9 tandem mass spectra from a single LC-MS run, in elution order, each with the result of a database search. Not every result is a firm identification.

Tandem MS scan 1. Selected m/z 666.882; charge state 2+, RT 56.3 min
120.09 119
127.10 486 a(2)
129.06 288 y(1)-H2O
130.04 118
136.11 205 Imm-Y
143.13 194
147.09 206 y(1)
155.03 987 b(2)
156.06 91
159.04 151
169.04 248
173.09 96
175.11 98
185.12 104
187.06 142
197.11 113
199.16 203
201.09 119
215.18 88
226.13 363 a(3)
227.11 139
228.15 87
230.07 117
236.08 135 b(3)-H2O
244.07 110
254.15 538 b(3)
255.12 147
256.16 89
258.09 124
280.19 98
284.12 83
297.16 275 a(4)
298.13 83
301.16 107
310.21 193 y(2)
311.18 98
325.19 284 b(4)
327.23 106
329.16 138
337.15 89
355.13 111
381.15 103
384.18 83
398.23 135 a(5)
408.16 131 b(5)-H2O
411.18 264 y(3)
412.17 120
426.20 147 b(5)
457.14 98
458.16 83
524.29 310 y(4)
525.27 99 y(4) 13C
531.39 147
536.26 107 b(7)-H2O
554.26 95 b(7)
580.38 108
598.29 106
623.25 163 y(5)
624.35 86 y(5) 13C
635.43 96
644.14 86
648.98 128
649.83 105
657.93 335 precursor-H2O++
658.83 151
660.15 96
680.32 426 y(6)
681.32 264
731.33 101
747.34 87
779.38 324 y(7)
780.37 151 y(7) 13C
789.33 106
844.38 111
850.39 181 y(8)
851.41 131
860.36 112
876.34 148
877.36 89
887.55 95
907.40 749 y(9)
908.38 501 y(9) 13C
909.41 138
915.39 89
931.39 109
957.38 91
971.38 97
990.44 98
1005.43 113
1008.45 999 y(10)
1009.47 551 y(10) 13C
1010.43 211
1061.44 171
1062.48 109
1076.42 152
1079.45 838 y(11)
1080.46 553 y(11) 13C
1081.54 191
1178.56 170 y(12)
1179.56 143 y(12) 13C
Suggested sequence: GPVATGAVGVLTYK, very strong

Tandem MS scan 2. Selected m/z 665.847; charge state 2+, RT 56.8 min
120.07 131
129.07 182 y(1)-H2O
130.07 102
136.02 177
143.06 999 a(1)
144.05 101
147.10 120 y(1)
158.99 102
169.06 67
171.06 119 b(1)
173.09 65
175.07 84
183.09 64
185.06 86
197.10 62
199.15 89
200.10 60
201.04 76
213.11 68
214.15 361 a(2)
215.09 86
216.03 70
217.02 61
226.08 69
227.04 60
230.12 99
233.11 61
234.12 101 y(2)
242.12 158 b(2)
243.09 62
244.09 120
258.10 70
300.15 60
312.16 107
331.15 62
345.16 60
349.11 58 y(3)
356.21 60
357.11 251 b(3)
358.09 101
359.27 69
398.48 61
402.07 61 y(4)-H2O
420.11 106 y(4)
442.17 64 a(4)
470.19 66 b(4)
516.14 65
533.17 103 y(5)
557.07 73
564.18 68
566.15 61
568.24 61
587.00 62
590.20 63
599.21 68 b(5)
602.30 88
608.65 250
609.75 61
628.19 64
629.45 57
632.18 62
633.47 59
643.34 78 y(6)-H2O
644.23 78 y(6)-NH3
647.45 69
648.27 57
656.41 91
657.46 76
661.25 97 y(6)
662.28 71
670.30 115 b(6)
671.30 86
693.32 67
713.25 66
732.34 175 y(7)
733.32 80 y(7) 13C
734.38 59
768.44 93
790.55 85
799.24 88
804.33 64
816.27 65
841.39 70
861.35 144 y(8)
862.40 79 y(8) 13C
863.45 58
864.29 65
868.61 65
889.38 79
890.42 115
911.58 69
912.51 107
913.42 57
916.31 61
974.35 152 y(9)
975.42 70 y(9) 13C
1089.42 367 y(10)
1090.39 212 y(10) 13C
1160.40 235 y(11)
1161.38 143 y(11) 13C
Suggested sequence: (+57.02)-IADLEAQLADSK, strong
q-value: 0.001

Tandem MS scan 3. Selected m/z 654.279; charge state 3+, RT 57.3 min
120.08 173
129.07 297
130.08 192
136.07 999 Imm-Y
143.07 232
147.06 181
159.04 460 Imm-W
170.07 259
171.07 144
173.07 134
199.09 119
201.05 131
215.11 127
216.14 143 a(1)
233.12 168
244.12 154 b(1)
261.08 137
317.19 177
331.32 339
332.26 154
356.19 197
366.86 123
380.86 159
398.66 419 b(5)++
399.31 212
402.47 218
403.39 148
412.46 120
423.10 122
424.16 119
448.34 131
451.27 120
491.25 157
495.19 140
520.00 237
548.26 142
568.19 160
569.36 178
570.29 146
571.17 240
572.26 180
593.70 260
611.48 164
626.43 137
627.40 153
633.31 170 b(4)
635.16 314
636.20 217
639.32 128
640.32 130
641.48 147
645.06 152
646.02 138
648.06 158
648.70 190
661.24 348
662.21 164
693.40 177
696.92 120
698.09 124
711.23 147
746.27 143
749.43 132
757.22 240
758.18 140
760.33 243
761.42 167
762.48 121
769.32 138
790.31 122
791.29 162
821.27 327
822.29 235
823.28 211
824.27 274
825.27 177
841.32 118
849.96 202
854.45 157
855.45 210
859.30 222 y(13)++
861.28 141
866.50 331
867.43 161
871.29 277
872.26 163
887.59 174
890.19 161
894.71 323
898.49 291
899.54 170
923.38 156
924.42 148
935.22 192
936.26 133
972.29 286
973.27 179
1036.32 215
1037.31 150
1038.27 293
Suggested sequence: (+57.02)-WEM(+15.99)LYAIGC(+57.02)C(+57.02)YHRE, very weak; WEM(+15.99)LYAIGC(+57.02)C(+57.02)YH(+57.02)RE, very weak
The peaks do not settle the modification site.

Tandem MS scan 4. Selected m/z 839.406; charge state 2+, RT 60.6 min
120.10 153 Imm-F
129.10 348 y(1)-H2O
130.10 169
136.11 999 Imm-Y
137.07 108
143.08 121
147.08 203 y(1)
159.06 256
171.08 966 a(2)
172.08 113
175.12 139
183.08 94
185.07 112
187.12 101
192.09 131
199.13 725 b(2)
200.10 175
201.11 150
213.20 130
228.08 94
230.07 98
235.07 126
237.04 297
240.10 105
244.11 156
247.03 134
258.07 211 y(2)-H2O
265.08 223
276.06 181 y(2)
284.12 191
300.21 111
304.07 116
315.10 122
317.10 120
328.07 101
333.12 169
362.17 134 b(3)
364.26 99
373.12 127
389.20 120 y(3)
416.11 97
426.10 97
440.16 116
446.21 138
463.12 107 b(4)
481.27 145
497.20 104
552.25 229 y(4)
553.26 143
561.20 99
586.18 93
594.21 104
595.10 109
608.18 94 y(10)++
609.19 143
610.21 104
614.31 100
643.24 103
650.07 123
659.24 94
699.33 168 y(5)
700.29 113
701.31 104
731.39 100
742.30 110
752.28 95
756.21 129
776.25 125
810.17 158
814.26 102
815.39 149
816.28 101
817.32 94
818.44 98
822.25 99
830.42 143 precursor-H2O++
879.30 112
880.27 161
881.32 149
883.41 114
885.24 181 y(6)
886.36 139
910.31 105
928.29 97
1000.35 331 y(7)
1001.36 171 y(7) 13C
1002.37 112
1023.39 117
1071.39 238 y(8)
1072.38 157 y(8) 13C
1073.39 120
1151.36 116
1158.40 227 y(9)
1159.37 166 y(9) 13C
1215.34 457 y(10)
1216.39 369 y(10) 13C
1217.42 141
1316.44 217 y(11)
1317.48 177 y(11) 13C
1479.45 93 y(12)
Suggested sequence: VVYTGSADE(+57.02)FYIEK, weak; VVYTGSADEFYIE(+57.02)K, very weak; VVYTGSAD(+57.02)EFYIEK, very weak
The peaks do not settle the modification site.

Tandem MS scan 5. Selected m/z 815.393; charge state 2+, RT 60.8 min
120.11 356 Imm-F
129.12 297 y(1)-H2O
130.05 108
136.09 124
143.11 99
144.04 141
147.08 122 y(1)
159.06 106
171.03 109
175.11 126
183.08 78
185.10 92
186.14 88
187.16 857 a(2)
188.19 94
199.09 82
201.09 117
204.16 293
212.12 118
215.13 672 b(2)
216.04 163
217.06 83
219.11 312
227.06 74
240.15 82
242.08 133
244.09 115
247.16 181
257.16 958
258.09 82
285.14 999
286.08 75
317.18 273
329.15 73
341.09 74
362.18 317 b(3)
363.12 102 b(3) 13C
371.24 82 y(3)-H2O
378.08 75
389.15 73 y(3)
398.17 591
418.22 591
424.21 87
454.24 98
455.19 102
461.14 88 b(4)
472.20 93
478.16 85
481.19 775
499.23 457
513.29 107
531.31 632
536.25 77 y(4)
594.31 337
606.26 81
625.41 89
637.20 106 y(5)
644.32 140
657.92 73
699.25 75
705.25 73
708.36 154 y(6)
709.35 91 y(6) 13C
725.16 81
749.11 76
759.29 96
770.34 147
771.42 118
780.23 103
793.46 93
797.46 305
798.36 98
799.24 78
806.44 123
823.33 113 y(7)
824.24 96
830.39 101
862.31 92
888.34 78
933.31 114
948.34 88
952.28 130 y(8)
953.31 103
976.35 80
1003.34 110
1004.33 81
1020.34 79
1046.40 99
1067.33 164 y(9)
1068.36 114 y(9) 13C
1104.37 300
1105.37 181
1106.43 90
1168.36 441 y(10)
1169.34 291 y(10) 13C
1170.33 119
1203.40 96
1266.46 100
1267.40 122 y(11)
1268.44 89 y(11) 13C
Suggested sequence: TIFVTDEDATM(+15.99)ELK selected as M+1, very strong
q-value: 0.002

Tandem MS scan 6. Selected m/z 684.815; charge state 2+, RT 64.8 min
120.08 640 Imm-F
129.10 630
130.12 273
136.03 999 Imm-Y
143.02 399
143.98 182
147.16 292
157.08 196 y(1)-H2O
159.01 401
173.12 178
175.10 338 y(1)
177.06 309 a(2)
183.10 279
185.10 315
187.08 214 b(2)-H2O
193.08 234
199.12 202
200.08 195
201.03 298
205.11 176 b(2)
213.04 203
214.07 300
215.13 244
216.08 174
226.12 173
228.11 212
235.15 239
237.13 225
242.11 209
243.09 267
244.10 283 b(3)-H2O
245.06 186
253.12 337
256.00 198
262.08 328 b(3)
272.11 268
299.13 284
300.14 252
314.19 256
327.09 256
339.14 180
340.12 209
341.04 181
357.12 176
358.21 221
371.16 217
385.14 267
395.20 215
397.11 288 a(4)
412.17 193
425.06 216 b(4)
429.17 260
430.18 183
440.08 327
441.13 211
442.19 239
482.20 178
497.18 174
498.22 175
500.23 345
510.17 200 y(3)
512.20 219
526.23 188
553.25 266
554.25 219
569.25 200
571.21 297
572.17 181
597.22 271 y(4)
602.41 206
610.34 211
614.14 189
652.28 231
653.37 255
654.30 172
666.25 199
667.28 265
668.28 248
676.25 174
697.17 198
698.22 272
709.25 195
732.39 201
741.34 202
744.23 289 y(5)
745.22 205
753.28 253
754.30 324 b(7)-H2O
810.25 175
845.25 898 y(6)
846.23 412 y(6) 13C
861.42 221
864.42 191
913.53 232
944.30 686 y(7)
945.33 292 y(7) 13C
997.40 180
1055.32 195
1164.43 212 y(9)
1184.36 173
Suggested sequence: GFGYVTFSD(+57.02)YR, weak

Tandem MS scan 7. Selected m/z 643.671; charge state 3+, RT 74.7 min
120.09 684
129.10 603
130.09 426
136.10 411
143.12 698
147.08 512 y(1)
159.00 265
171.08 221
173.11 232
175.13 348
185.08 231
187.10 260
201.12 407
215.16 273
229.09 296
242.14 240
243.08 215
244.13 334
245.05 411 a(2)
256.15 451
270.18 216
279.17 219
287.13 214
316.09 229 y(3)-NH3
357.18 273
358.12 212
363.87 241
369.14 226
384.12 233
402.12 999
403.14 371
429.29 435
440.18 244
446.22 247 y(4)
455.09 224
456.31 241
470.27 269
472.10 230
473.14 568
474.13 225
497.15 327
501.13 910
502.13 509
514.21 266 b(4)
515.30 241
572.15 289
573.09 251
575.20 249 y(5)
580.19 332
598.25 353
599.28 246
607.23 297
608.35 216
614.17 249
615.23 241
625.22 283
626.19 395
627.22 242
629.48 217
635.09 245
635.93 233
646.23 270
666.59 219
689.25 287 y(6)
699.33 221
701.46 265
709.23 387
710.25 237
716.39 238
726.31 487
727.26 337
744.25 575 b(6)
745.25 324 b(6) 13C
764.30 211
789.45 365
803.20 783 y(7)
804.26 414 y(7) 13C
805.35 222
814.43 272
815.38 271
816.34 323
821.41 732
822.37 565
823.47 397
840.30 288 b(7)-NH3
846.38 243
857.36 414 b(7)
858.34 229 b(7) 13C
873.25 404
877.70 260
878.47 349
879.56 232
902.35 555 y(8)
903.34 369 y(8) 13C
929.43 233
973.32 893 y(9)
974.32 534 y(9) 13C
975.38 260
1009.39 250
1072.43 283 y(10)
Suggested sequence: (+57.02)-QSLQTELVAVNNELADK, weak

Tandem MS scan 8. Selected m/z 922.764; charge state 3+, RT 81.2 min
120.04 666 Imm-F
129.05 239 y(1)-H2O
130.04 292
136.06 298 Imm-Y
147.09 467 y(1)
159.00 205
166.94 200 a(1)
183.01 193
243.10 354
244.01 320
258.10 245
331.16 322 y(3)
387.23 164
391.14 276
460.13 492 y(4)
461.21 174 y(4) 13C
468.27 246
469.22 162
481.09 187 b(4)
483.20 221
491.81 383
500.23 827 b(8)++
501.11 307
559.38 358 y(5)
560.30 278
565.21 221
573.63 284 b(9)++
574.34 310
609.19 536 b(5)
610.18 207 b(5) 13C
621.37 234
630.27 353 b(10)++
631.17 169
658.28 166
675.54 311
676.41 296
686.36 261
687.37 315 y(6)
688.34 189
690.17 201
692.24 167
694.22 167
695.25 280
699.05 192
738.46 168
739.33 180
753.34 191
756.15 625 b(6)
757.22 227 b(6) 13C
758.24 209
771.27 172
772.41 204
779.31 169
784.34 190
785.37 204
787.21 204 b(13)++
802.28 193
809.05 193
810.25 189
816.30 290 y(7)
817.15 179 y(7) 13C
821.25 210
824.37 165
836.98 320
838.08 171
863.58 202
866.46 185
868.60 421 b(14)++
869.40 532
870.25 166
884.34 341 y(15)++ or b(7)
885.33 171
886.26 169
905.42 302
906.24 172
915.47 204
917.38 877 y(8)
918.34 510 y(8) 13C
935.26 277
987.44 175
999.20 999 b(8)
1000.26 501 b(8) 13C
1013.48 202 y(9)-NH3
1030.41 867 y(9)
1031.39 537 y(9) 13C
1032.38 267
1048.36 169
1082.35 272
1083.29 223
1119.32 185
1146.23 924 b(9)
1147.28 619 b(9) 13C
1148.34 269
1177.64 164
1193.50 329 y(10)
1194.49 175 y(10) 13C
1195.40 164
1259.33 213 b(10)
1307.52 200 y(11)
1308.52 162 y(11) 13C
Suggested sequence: H(+57.02)GDNQM(+15.99)QDFLEANYLTEQVEAIK, weak; HGD(+57.02)NQM(+15.99)QDFLEANYLTEQVEAIK, very weak; (+57.02)-HGDNQM(+15.99)QDFLEANYLTEQVEAIK, very weak
The peaks do not settle the modification site.

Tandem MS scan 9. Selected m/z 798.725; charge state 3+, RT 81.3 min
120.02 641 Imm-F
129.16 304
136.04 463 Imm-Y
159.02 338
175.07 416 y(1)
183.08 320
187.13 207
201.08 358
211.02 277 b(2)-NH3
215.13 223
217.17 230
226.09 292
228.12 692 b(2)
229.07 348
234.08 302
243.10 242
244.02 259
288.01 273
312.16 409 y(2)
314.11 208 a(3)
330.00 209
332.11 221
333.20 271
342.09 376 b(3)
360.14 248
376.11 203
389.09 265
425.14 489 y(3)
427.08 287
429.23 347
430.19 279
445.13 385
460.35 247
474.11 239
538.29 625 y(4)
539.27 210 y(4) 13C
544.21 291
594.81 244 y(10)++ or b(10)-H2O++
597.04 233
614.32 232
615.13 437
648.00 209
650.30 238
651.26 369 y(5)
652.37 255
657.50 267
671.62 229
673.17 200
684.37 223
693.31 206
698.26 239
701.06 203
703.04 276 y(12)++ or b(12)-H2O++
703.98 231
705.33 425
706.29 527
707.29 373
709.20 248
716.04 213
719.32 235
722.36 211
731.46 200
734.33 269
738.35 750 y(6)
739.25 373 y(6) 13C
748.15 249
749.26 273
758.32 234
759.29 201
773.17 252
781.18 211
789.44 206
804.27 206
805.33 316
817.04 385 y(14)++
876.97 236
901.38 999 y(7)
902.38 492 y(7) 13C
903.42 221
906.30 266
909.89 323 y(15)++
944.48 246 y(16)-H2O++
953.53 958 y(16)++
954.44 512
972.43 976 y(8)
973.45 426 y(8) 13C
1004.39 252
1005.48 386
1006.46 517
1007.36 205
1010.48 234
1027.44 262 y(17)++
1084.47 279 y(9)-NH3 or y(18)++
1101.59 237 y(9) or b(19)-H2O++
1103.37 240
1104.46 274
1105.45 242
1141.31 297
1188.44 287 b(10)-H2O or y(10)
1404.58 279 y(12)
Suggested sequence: INNFSE(+57.02)DITDSEAYSILLHR, moderate; INNFSED(+57.02)ITDSEAYSILLHR, very weak
The peaks do not settle the modification site.

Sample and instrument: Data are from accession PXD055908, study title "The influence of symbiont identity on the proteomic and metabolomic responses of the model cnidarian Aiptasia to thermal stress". The sample analysed here came from Exaiptasia diaphana. Sample conditions: material: host tissue fraction (symbionts removed). Proteolytic enzyme: trypsin. Run on Orbitrap Fusion Lumos, fragmented with HCD. Fragment masses are of low resolution, good to about 0.5 m/z.